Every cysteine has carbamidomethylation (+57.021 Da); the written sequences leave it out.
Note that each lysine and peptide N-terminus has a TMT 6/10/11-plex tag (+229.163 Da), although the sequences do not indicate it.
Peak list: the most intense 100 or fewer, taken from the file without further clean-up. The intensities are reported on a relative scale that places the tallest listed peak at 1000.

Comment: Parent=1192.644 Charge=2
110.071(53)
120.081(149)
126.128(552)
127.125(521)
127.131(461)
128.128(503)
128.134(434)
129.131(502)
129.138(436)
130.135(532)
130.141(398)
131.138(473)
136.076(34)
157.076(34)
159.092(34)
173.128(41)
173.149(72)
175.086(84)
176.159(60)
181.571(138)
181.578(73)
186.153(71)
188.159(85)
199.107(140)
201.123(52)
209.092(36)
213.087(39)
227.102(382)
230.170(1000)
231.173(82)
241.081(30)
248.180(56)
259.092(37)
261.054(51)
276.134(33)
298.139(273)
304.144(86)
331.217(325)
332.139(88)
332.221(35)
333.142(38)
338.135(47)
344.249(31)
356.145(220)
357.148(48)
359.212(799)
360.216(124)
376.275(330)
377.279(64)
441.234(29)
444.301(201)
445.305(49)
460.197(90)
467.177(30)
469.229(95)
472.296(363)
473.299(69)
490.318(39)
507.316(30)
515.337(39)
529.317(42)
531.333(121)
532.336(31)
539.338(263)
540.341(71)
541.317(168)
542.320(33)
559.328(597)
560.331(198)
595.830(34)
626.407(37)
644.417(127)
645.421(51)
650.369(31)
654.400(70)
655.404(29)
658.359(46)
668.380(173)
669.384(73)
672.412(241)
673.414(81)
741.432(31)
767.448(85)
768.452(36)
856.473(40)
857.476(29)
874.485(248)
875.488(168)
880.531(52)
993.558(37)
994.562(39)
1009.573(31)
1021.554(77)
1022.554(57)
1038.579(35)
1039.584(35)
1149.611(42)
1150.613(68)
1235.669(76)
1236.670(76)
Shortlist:
* EISLW[+15.9949]FQPEELVEYK, 0.90
Modifications: oxidation on W5; Formula: C107[13C]8H172N20[15N]2O32; Backbone bonds with an ion: 13 of 14; From protein: Nucleoside diphosphate kinase A (Nme1, P15532); Residues: 129-143; Neutral mass: 2383.273 Da; Residues whose order the peaks leave open: P8-E9
Peak annotations: {"120.081": "immonium F", "126.128": "tag reporter", "127.125": "tag reporter", "127.131": "tag reporter", "128.128": "tag reporter", "128.134": "tag reporter", "129.131": "tag reporter", "129.138": "tag reporter", "130.135": "tag reporter", "130.141": "tag reporter", "131.138": "tag reporter", "136.076": "immonium Y", "159.092": "immonium W", "173.128": "int IS-CO", "199.107": "int PE-CO", "201.123": "int IS", "209.092": "int PE-H2O", "227.102": "int PE", "230.170": "tag ion", "231.173": "tag ion isotope", "241.081": "int EE-H2O", "259.092": "int EE", "276.134": "int FQ", "331.217": "a1+", "332.221": "a1+ isotope", "338.135": "int PEE-H2O", "356.145": "int PEE", "357.148": "int PEE isotope", "359.212": "b1+", "360.216": "b1+ isotope", "376.275": "y1+", "377.279": "y1+ isotope", "444.301": "a2+", "445.305": "a2+ isotope", "469.229": "int PEEL", "472.296": "b2+", "473.299": "b2+ isotope", "531.333": "a3+", "532.336": "a3+ isotope", "539.338": "y2+", "540.341": "y2+ isotope", "541.317": "b3-H2O+", "542.320": "b3-H2O+ isotope", "559.328": "b3+", "560.331": "b3+ isotope", "644.417": "a4+", "645.421": "a4+ isotope", "650.369": "y3-H2O+", "654.400": "b4-H2O+", "655.404": "b4-H2O+ isotope", "668.380": "y3+", "669.384": "y3+ isotope", "672.412": "b4+", "673.414": "b4+ isotope", "767.448": "y4+", "768.452": "y4+ isotope", "856.473": "b5-H2O+", "857.476": "b5-H2O+ isotope", "874.485": "b5+", "875.488": "b5+ isotope", "880.531": "y5+", "993.558": "a6+", "994.562": "a6+ isotope", "1009.573": "y6+", "1021.554": "b6+", "1022.554": "b6+ isotope", "1149.611": "b7+", "1235.669": "y8+", "1236.670": "y8+ isotope"}

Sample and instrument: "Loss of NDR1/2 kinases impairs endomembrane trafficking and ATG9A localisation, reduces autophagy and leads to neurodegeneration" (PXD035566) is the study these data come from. The sample was prepared from Mus musculus. The sample: strain: C57BL/6J background; material: hippocampus; time: postnatal day 20; extract: total proteome (phospho-enrichment flow-through), high-pH reversed-phase fraction; tmt mix: 5 control and 5 Ndr1/2 double knockout hippocampi; fraction: high-pH fraction 4. The proteins were cleaved with trypsin. Acquired on Orbitrap Eclipse with HCD.